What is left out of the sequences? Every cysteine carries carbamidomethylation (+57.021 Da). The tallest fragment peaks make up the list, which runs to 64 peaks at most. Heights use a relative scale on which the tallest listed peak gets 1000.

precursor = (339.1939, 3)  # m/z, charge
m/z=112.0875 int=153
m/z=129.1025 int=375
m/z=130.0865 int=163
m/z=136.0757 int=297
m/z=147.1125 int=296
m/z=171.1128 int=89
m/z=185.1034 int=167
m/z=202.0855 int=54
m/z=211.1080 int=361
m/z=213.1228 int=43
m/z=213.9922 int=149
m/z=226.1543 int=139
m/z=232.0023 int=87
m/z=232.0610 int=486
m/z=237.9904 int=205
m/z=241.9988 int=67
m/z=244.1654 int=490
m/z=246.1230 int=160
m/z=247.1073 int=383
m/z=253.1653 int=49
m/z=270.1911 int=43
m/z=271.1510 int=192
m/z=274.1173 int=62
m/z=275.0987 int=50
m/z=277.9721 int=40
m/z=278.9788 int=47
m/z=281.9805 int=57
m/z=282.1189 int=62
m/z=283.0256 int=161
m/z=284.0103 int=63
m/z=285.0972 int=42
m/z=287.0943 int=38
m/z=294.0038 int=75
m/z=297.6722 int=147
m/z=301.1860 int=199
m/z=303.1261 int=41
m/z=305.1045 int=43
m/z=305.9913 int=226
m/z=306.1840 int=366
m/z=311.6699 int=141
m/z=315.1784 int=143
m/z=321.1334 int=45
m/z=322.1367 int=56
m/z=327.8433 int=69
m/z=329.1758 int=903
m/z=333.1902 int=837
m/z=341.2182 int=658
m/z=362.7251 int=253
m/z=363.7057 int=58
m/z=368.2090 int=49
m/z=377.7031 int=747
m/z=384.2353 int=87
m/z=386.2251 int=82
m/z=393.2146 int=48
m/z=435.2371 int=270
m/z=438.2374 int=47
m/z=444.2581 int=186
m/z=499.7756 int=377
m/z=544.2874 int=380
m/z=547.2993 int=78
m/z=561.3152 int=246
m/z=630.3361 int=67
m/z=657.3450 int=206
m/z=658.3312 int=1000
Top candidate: QYLRNPPK
Probability correct: 99%
PTMs: none
Elemental formula: C46H74N14O12
Monoisotopic mass: 1014.5611 Da
Intensity explained: 66%
From protein: SHC-transforming protein 1 (SHC1, P29353)
Peak labels: 658.33: b5-17 | 329.18: b5-18(2+) | 333.19: prec-18(3+) | 377.70: b6-18(2+) | 341.22: y3 | 244.17: y2 | 544.29: b4-17 | 129.10: y1-18 | 306.18: y5(2+) | 136.08: immonium Y | 147.11: y1 | 435.24: b7(2+) | 362.73: y6(2+) | 561.32: b4 | 657.35: b5-18 | 271.15: RN internal | 444.26: y7(2+) | 130.09: y1-17 | 112.09: immonium R-17 | 297.67: y5-17(2+) | 226.15: y2-18 | 171.11: y3(2+) | 384.24: LRN internal | 547.30: YLRN internal | 274.12: b2-18 | 275.10: b2-17 | 438.24: y4-17 | 270.19: LR internal

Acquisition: Sample: Homo sapiens. The protease here was trypsin. Fragmentation technique: HCD.